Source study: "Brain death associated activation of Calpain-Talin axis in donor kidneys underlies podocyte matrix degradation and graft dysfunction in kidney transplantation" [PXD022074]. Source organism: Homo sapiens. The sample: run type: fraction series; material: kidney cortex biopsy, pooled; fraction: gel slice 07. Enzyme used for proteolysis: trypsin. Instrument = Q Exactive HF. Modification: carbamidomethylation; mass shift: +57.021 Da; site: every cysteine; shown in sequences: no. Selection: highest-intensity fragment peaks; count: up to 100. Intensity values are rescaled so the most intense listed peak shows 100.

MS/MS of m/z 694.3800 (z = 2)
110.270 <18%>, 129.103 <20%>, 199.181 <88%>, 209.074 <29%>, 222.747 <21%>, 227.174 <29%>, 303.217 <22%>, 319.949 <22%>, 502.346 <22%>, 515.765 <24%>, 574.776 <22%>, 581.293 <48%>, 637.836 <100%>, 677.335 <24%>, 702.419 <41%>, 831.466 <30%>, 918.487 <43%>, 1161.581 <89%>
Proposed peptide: ILDQSEAEKARK (very strong, 99%)
PTMs: none | Molecular formula: C58H102N18O21 | Precursor mass error: -0.9 ppm | Explained intensity: 77% | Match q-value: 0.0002 | Protein's organism: Homo sapiens | Precursor neutral mass: 1386.745 Da | Residues whose order the peaks leave open: D3-Q4, A7-E8, K9-A10, R11-K12
Peak labels: 637.836: y11++, 1161.581: y10, 199.181: a2, 581.293: y10++, 918.487: y8, 702.419: y6, 831.466: y7, 227.174: b2, 303.217: y2, 502.346: y4, 129.103: y1-H2O